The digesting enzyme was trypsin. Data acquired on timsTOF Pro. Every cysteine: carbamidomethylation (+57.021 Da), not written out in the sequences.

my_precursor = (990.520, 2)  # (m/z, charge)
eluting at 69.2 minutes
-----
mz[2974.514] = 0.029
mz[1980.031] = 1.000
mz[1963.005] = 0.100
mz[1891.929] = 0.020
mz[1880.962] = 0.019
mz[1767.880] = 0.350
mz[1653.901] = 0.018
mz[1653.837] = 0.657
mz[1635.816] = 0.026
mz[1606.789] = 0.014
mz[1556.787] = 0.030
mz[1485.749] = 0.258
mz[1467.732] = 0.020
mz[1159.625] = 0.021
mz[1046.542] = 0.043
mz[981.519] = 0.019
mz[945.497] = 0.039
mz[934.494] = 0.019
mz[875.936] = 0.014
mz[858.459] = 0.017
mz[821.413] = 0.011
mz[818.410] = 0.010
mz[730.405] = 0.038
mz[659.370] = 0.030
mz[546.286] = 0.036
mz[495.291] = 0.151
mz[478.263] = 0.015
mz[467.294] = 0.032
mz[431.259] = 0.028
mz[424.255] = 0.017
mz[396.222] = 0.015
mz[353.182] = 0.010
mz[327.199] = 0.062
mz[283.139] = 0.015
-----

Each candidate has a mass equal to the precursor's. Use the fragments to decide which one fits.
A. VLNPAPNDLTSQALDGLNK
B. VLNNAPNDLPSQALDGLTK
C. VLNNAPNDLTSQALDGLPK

VLNPAPNDLTSQALDGLNK, option A. Per candidate, the matched b and y ions number 19 for A, 4 for B and 4 for C.

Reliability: 99%
Fragment annotation: int(NPA) at 283.139; b3 at 327.199; int(LNPA) at 396.222; b4 at 424.255; y4 at 431.259; a5 at 467.294; b5-NH3 at 478.263; b5 at 495.291; y5 at 546.286; y6 at 659.370; y7 at 730.405; y16-H2O++ at 818.410; b8 at 821.413; y8 at 858.459; y17-NH3++ at 875.936; b9 at 934.494; y9 at 945.497; precursor-H2O++ at 981.519; y10 at 1046.542; y11 at 1159.625; y14-H2O at 1467.732; y14 at 1485.749; y15 at 1556.787; b16 at 1606.789; y16-H2O at 1635.816; y16 at 1653.837; y17 at 1767.880; y18 at 1880.962; precursor at 1980.031